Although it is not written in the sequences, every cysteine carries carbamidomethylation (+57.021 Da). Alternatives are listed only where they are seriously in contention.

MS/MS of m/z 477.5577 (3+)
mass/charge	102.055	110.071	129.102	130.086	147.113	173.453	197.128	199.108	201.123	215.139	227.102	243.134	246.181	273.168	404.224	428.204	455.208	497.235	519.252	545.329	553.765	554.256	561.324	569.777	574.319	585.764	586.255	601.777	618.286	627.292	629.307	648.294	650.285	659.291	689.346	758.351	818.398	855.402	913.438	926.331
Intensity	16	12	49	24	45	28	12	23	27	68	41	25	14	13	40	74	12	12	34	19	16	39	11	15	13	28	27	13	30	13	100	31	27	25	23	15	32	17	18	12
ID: LEQM[+15.9949]SHDAEQVK
Match confidence: 99%
Modifications: oxidation on M4
Calculated monoisotopic mass: 1429.6507 Da
Precursor error: +0.4 ppm
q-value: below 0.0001
Precursor neutral mass: 1429.651 Da
Identified fragments: imm. E 102.055 | imm. H 110.071 | y1-H2O 129.102 | y1-NH3 130.086 | y1 147.113 | a2 215.139 | b2 243.134 | y2 246.181 | y5 574.319 | y10-H2O^2+ 585.764 | y10-NH3^2+ 586.255 | y11-CH4SO^2+ 627.292 | y11-H2O^2+ 650.285 | y11^2+ 659.291 | y6 689.346 | y8 913.438

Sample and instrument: The study covers Sulfurospirillum multivorans and Sulfurospirillum cavolei NBRC 109482. Cells lysed by bead mill; crude extract run briefly into SDS gel, band excised, reduced, alkylated, trypsin digested, ZipTip desalted; nano-LC C18 90 min gradient, Orbitrap Fusion DDA with HCD. Sample conditions: material: cells; extract: crude extract, short SDS gel cleanup. Cleavage enzyme: trypsin. Tandem mass spectra were obtained on Orbitrap Fusion by means of HCD fragmentation.